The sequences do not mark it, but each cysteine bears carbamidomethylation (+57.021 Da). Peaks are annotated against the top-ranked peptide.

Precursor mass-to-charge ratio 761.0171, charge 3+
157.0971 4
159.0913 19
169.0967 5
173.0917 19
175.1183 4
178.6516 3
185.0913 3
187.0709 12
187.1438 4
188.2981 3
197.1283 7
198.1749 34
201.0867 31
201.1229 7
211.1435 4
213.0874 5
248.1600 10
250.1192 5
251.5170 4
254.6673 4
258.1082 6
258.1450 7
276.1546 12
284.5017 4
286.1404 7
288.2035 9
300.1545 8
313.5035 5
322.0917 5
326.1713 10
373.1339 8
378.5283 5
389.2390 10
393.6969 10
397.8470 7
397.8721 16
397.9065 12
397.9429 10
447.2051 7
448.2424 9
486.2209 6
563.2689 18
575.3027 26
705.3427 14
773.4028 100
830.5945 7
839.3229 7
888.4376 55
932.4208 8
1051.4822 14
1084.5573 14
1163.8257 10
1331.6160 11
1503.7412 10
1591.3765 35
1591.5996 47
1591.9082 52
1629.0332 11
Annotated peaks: 159.0913 imm(W), 173.0917 a(2)+, 201.0867 b(2)+, 248.1600 y(2)+, 286.1404 EVG internal, 300.1545 b(3)+, 326.1713 DPI internal, 447.2051 WIM[+15.9949] internal, 448.2424 y(4)+, 486.2209 b(5)+, 563.2689 y(5)+, 773.4028 y(7)+, 888.4376 y(8)+, 932.4208 b(8)+, 1051.4822 y(9)+, 1331.6160 y(12)-H2O+
Plausible peptides:
#1 AEVGEWIM[+15.9949]PSNYDPIDAETK (almost certain)
Modified residues: oxidation on M8; Monoisotopic mass: 2280.0256 Da; Error: +1.7 ppm; Share of listed intensity explained: 41%; Backbone bonds with an ion: 10 of 19; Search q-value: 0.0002; Protein: Reticulocalbin-3 (A0A3Q0KPD3); Organism: Schistosoma mansoni; Observed mass: 2280.029 Da; Order not shown by the fragments: A1-E2, G4-E5, W6-M8, P9-N11, P14-I15, A17-E18, T19-K20

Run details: Organism(s): Schistosoma mansoni. Conditions of this sample: material: esophageal fragment of adult worm; time: adult, 45 days after mouse infection. Digested with trypsin. Source instrument: Q Exactive HF.